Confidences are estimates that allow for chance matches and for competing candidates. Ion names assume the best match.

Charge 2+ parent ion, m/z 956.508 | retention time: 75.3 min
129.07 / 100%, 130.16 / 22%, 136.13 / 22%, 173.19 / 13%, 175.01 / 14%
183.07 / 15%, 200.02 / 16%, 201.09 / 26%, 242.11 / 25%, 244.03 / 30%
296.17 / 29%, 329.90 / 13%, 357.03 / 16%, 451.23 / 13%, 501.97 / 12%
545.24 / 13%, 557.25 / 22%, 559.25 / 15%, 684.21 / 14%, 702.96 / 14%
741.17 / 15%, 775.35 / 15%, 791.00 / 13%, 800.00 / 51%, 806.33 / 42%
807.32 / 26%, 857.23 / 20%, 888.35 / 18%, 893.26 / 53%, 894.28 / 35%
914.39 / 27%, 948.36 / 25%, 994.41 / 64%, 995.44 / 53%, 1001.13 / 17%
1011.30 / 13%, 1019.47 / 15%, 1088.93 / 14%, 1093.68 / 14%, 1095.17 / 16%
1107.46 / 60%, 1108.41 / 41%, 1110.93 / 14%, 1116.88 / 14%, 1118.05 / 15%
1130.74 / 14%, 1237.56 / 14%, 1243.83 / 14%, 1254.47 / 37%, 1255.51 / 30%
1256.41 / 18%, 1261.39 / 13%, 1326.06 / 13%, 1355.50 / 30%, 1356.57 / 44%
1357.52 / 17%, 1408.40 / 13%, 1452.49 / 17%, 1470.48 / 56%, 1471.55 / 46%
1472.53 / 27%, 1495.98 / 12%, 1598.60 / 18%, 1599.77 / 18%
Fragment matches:
  175.01 y1
  451.23 y3
  806.33 y6
  893.26 y7
  994.41 y8
  1107.46 y9
  1254.47 y10
  1355.50 y11
  1470.48 y12
  1598.60 y13
  800.00 y13^2+
  201.09 b2
  557.25 b5
  1019.47 b9
  1237.56 y10-NH3
  791.00 y13-H2O^2+
  183.07 b2-H2O
  296.17 b3-H2O
  173.19 a2
  136.13 imm. Y
  807.32 y6 isotope
  894.28 y7 isotope
  1108.41 y9 isotope
  1255.51 y10 isotope
  1471.55 y12 isotope
  1599.77 y13 isotope
ID: VTIKDTFLTSPEELYR - 99%
Monoisotopic mass: 1910.9989 Da; Backbone bonds with an ion: 11 of 15; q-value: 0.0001; Order taken from the database: V1-T2, P11-E13, L14-Y15

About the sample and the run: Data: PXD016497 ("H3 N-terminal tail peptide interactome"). Origin (species): Xenopus laevis. Sample conditions: material: egg extract; extract: biotinylated H3.3 N-terminal tail peptide pull-down, streptavidin beads. Peptides were produced with trypsin as the protease. Spectra were acquired by HCD fragmentation; the instrument was Orbitrap Fusion. Expect fragment mass errors of up to 0.5 m/z.